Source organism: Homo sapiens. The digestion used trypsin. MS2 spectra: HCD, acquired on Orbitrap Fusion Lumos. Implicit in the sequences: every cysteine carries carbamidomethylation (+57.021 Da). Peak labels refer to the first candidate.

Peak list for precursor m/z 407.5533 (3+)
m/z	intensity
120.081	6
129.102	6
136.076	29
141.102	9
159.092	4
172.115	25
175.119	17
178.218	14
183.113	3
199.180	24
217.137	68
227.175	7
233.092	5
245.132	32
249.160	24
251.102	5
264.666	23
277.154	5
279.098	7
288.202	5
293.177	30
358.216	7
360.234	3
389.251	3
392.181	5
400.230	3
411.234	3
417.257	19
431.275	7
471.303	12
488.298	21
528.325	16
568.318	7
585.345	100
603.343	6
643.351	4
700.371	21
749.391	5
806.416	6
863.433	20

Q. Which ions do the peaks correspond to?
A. y1 +R (175.119), y2 +K(+114.04) (417.257), y3 +A (488.298), y4 +P (585.345), y4++ (293.177), y5 +D (700.371), y6 +Y (863.433), b2 +ML (245.132), b3 +I (358.216), y2-NH3 (400.230), y4-NH3 (568.318), a2 (217.137), internal LI-CO (199.180), internal LI (227.175), internal IY-CO (249.160), internal YD-CO (251.102), internal IY (277.154), internal YD (279.098), internal IYD (392.181), internal PAK(+114.04) (411.234), immonium Y (136.076)

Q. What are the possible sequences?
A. MLIYDPAK(+114.04)R 99%